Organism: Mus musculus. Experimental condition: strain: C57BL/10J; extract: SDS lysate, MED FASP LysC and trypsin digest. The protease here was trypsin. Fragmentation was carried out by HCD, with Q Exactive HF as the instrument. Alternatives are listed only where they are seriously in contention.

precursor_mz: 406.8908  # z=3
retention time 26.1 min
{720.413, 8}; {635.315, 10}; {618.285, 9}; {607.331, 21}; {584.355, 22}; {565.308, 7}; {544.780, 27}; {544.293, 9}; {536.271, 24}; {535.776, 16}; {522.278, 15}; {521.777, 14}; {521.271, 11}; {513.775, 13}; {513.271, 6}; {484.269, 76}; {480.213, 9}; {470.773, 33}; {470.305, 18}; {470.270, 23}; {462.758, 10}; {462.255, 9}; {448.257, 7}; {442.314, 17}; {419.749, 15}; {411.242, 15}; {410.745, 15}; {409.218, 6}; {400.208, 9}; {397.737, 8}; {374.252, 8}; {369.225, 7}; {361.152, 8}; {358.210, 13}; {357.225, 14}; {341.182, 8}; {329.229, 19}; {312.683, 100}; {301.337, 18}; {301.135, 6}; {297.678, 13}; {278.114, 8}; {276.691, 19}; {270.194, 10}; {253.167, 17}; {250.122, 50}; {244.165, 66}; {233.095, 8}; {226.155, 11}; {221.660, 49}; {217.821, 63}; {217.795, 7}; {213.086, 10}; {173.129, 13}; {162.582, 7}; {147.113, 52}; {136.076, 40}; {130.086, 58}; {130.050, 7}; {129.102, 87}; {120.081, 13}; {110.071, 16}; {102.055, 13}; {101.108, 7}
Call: LRSINNYNPK - 99%
Mods: none
Monoisotopic mass: 1217.6517 Da
Intensity explained: 40%
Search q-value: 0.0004
Protein match: YTH domain-containing family protein 2 (Ythdf2, Q91YT7)
Position in protein: 392-401
Species: Mus musculus
Neutral mass: 1217.651 Da
Order taken from the database: L1-R2
What each peak is: y1-H2O 129.102 | y2 244.165 | y1-NH3 130.086 | y1 147.113 | immonium Y 136.076 | y9-NH3²⁺ 544.780 | b5 584.355 | a3 329.229 | b4 470.305 | b2-NH3 253.167 | a4 442.314 | b3 357.225 | y3 358.210 | y4 521.271 | y2-H2O 226.155 | b2 270.194 | y5 635.315 | y9-H2O²⁺ 544.293 | y5-NH3 618.285 | y3-NH3 341.182 | immonium K 101.108